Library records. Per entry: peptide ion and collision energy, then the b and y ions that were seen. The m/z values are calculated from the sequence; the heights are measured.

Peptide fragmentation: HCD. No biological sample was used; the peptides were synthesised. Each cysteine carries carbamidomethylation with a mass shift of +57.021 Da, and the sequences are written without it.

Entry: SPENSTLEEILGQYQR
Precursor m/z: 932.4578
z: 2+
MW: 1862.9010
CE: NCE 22
175.119	13 (y1);
185.092	5 (b2);
303.178	12 (y2);
314.135	10 (b3);
428.178	14 (b4);
466.241	36 (y3);
515.210	14 (b5);
594.299	15 (y4);
616.257	8 (b6);
651.321	100 (y5);
729.341	16 (b7);
764.405	50 (y6);
775.894	2 (y13++);
858.384	14 (b8);
877.489	21 (y7);
888.942	9 (y15++);
987.427	14 (b9);
1006.532	25 (y8);
1100.511	21 (b10);
1135.574	30 (y9);
1213.595	25 (b11);
1248.658	14 (y10);
1270.616	3 (b12);
1349.706	11 (y11);
1398.675	8 (b13);
1436.738	7 (y12);
1550.781	6 (y13);
1561.738	2 (b14);
1679.823	1 (y14);
1689.797	2 (b15)

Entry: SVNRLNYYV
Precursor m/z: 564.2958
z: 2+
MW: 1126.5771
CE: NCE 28
118.086	18 (y1);
187.108	6 (b2);
281.150	23 (y2);
342.693	4 (b6++);
424.225	11 (b7++);
457.252	6 (b4);
684.379	36 (b6);
847.442	100 (b7);
941.484	18 (y7);
1010.505	30 (b8)

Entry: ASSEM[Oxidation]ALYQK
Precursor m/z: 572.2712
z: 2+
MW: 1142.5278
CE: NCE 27
147.113	47 (y1);
159.076	49 (b2);
246.108	4 (b3);
275.171	36 (y2);
375.151	8 (b4);
385.199	15 (y6++);
438.235	100 (y3);
449.721	15 (y7++);
493.237	68 (y8++);
522.186	10 (b5);
536.753	35 (y9++);
551.319	41 (y4);
593.224	10 (b6);
622.356	71 (y5);
706.308	13 (b7);
769.391	77 (y6);
869.371	6 (b8);
898.434	35 (y7);
985.466	69 (y8);
997.430	5 (b9);
1072.498	10 (y9)

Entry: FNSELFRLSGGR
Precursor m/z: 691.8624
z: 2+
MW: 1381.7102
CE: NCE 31
175.119	74 (y1);
262.119	92 (b2);
289.162	23 (y3);
349.151	36 (b3);
376.194	45 (y4);
396.727	11 (y7++);
453.269	100 (y8++);
478.193	12 (b4);
489.278	74 (y5);
517.791	17 (y9++);
561.307	40 (y10++);
591.277	11 (b5);
618.328	29 (y11++);
894.447	30 (b7);
1007.531	11 (b8);
1034.574	9 (y9);
1094.563	19 (b9);
1208.606	44 (b11)

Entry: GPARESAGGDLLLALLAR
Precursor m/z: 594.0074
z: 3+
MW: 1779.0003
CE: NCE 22
246.156	11 (y2);
328.726	12 (y6++);
359.240	28 (y3);
385.268	6 (y7++);
472.324	39 (y4);
506.246	42 (b11++);
543.361	100 (y5);
562.788	60 (b12++);
619.330	52 (b13++);
654.849	30 (b14++);
656.445	43 (y6);
699.901	63 (y14++);
711.391	32 (b15++);
767.933	11 (b16++);
1011.485	12 (b11);
1124.569	8 (b12)

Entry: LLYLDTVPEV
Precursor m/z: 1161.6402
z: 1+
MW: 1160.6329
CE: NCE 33
227.175	64 (b2);
247.129	3 (y2);
344.182	70 (y3);
390.239	100 (b3);
443.250	25 (y4);
503.323	17 (b4);
618.350	13 (b5);
719.397	17 (b6);
818.466	3 (b7)

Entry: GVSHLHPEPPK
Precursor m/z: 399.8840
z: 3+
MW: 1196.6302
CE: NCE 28
147.113	17 (y1);
157.097	21 (b2);
244.129	3 (b3);
244.166	17 (y2);
284.160	58 (y5++);
316.169	10 (b6++);
341.218	100 (y3);
409.232	8 (y7++);
429.217	26 (b8++);
477.743	59 (b9++);
494.272	9 (b5);
521.277	96 (y9++);
567.314	21 (y5);
631.331	26 (b6);
704.373	11 (y6);
817.457	12 (y7);
857.426	5 (b8)

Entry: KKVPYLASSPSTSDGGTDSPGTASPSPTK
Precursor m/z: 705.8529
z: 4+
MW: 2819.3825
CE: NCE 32
129.102	16 (b2++);
147.113	12 (y1);
248.160	9 (y2);
257.197	8 (b2);
265.153	14 (y5++);
308.669	5 (y6++);
345.213	65 (y3);
356.266	32 (b3);
365.237	7 (b6++);
400.755	9 (b7++);
432.245	18 (y4);
444.271	8 (b8++);
453.318	2 (b4);
471.748	84 (y10++);
487.787	15 (b9++);
515.264	9 (y11++);
529.298	100 (y5);
536.313	2 (b10++);
579.830	3 (b11++);
616.330	100 (y6);
630.353	8 (b12++);
659.325	1 (b20+++);
673.869	6 (b13++);
680.323	2 (y15++);
687.367	65 (y7);
729.466	16 (b6);
731.383	17 (b14++);
759.894	9 (b15++);
788.404	49 (b16++);
788.415	49 (y8);
800.503	19 (b7);
838.928	15 (b17++);
845.436	72 (y9);
887.535	10 (b8);
896.442	54 (b18++);
923.919	2 (y20++);
939.958	49 (b19++);
942.489	68 (y10);
974.567	30 (b9);
1016.995	9 (b21++);
1029.521	7 (y11);
1067.519	4 (b22++);
1144.548	5 (y12);
1146.553	2 (b24++);
1158.652	3 (b11);
1259.699	4 (b12);
1346.731	1 (b13);
1461.758	3 (b14)